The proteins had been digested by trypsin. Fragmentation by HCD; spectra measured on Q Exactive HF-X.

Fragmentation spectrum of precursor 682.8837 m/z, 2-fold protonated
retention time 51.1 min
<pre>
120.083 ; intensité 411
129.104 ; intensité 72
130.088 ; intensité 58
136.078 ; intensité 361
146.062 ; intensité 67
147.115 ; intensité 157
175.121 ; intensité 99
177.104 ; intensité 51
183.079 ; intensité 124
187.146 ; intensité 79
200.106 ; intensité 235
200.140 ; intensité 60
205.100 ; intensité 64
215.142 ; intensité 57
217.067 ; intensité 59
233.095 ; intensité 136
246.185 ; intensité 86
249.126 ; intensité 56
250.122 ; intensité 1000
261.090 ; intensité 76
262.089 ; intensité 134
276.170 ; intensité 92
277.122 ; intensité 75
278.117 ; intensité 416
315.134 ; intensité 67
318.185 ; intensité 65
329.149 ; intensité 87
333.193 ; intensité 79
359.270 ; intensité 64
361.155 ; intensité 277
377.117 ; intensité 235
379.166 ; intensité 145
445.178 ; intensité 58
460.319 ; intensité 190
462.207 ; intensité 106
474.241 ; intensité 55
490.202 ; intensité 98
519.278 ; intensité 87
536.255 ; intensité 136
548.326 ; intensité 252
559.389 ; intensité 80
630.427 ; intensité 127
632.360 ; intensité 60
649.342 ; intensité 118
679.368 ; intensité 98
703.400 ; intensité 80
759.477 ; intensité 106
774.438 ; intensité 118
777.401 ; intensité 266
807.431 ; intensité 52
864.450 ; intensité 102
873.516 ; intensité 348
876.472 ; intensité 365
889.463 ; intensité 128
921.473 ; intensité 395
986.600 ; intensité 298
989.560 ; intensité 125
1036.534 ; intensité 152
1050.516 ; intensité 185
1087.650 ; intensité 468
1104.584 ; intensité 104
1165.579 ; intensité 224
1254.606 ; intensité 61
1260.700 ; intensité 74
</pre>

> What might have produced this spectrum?
NYTLNEAVTLVK
Reliability: 0.99
Alternatives: nothing close

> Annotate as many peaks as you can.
{"y1-H2O": 129.104, "y1-NH3": 130.088, "immonium Y": 136.078, "y1": 147.115, "internal TL-CO": 187.146, "internal TL": 215.142, "y2": 246.185, "a2": 250.122, "b2-NH3": 261.090, "b2": 278.117, "internal NEA": 315.134, "y3": 359.270, "b3-H2O": 361.155, "b3": 379.166, "y4": 460.319, "b4-H2O": 474.241, "y5": 559.389, "y6": 630.427, "y7": 759.477, "y8": 873.516, "y9": 986.600, "y10": 1087.650}

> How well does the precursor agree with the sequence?
Referenced to the computed m/z of 682.8746, the error is +13.3 ppm.